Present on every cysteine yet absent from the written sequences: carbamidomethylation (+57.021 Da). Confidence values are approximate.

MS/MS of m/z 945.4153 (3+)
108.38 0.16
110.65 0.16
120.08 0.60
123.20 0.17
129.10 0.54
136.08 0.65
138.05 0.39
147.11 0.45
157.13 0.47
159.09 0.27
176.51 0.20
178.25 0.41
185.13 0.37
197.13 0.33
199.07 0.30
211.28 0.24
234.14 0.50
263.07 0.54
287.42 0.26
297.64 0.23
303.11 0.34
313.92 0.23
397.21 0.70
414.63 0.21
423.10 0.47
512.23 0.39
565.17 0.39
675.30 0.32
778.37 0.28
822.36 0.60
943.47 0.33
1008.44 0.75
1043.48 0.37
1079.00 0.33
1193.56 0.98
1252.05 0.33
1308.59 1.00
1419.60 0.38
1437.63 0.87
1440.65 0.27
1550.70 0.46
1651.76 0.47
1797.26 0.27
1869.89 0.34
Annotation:
147.11,y(1) +K
234.14,y(2) +S
397.21,y(3) +Y
512.23,y(4) +D
675.30,y(5) +Y
822.36,y(6) +F
1008.44,y(7) +W
1193.56,y(9) +GK
1308.59,y(10) +N(+0.98)
1437.63,y(11) +E
1550.70,y(12) +L
1651.76,y(13) +T
1869.89,y(15) +FA
1043.48,y(17)++ +SE
1079.00,y(18)++ +A
1252.05,y(21)++ +DCA
185.13,b(2) +IA
129.10,y(1)-H2O
1419.60,y(11)-H2O
157.13,a(2)
263.07,internal-M(+15.99)D
303.11,internal-CAA
423.10,internal-M(+15.99)DC
120.08,immonium F
136.08,immonium Y
159.09,immonium W
Putative peptide: IAM(+15.99)DCAASEFATLEN(+0.98)GKWFYDYSK, probability 0.99
Modifications: oxidation on M3 and deamidation on N15
Monoisotopic mass: 2833.2251 Da
Precursor error: -0.4 ppm
Matched intensity: 74%
Source protein: Enolase (eno, A0A2A6EF08)
Neutral mass: 2833.224 Da

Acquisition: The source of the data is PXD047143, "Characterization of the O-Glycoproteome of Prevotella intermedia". The sample under study is from Prevotella intermedia ATCC 25611 = DSM 20706. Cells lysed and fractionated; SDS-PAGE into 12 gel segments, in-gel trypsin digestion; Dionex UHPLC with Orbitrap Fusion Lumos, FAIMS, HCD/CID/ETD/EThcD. Conditions of this sample: strain: ATCC 25611. Digestion of the proteins employed trypsin. Measured on Orbitrap Fusion Lumos.